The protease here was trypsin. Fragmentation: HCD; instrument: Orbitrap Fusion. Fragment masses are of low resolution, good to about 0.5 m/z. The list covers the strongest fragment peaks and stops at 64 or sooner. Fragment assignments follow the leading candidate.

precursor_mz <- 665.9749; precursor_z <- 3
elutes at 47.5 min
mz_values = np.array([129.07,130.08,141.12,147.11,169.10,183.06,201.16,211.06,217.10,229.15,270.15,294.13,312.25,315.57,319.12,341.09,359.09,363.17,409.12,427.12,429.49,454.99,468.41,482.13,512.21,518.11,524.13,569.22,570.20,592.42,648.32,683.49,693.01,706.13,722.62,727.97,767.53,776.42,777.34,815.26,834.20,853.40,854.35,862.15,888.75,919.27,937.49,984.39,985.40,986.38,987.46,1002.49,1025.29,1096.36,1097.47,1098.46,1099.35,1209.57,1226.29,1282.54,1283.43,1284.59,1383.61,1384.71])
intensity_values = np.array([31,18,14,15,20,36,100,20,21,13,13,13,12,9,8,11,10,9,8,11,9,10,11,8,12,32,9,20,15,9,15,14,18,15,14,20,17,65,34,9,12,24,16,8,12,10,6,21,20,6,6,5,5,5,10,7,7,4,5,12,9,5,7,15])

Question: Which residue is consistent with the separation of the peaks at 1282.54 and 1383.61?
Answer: The difference is 101.07, which corresponds to threonine (T), residue mass 101.05.

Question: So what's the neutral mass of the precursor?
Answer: Subtract 1.00728 from the m/z and multiply the result by 3: 1994.903 Da.

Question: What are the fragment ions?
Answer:
129.07	y(1)-H2O
147.11	y(1)
201.16	a(2)
211.06	b(2)-H2O
229.15	b(2)
319.12	y(3)
427.12	b(4)-H2O or y(7)++
482.13	y(4)
518.11	y(14)+++
524.13	b(5)-H2O
569.22	y(5)
683.49	y(12)-H2O++
727.97	y(13)++
767.53	y(14)-H2O++
776.42	y(14)++
834.20	y(15)++
853.40	y(7)
854.35	y(7) isotope
984.39	y(8)
1097.47	y(9)
1098.46	y(9) isotope
1282.54	y(11)
1283.43	y(11) isotope
1383.61	y(12)

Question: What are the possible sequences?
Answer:
  EVTDPATGQIMFHSYGDK: confident, 99%